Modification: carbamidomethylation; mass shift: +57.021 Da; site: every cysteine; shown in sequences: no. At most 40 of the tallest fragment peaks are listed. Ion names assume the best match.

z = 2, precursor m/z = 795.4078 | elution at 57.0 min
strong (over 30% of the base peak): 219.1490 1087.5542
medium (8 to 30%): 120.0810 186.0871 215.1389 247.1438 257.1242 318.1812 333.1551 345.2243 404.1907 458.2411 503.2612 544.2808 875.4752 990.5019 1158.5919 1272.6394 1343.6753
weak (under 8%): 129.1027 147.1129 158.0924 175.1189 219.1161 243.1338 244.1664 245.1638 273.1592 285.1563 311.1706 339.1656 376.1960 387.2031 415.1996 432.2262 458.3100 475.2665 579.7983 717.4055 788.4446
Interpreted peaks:
120.0810	immonium F
158.0924	y1-NH3+
175.1189	y1+
186.0871	internal AN
219.1490	a2+
247.1438	b2+
257.1242	internal ANA
318.1812	b3+
333.1551	internal FAN
345.2243	y3+
404.1907	internal FANA
415.1996	b4-NH3+
432.2262	b4+
458.3100	y4+
475.2665	a5+
503.2612	b5+
544.2808	y10++
579.7983	y11++
717.4055	y6+
788.4446	y7+
875.4752	y8+
990.5019	y9+
1087.5542	y10+
1158.5919	y11+
1272.6394	y12+
1343.6753	y13+
Proposed peptide: VFANAPDSACVIGLR
Confidence in the match: confident, 99%
Lower-ranked matches: nothing close
Mods: only the fixed ones
Cleavages seen: 11 of 14
Species: Mus musculus
Residues whose order the peaks leave open: V1-F2, C10-V11, G13-L14

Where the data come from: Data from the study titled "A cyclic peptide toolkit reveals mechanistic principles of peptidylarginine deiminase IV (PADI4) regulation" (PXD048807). Biological source: Mus musculus. Digestion protease: trypsin. Fragmentation: HCD; instrument: Q Exactive.